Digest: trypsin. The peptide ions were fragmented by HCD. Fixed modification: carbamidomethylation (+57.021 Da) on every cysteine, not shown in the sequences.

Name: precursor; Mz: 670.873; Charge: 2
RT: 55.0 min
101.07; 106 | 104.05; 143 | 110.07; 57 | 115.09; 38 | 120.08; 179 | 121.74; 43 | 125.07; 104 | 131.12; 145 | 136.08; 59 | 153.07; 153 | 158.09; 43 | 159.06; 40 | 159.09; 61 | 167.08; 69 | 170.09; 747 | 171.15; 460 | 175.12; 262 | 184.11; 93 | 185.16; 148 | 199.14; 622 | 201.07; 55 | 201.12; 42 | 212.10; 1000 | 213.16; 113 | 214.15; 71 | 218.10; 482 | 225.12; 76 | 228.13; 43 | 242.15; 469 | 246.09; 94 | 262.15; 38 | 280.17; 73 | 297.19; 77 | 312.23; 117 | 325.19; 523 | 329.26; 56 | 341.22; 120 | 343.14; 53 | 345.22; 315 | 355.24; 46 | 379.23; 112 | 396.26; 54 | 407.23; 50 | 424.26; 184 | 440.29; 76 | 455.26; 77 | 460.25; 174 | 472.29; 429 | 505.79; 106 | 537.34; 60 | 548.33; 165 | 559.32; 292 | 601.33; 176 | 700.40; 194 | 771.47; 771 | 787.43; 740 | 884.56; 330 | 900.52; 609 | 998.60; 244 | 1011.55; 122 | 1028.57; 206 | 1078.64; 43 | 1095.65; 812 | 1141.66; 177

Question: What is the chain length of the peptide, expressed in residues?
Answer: It contains 12 residues.

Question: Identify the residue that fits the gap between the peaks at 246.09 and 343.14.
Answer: Gap: 97.05 | Match: proline (P) | Residue mass: 97.05

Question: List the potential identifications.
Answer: {"NMPNIVLVDAVR": "99%"}

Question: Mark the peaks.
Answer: M immonium (104.05), y1-NH3 (158.09), y1 (175.12), a2 (218.10), b2 (246.09), internal PNI (325.19), b3 (343.14), y3 (345.22), internal PNIV (424.26), y4 (460.25), internal PNIVL (537.34), y10 2+ (548.33), y5 (559.32), y7 (771.47), y8 (884.56), y9 (998.60), y10-NH3 (1078.64), y10 (1095.65)
Probably co-isolated: VVLQLSVEPLSR, 2+, precursor 670.40. Ions: b2 (199.14), y2 (262.15), b3 (312.23), b4 (440.29), y4 (472.29), y5 (601.33), y6 (700.40), y7 (787.43), y8 (900.52), y9 (1028.57), y10 (1141.66)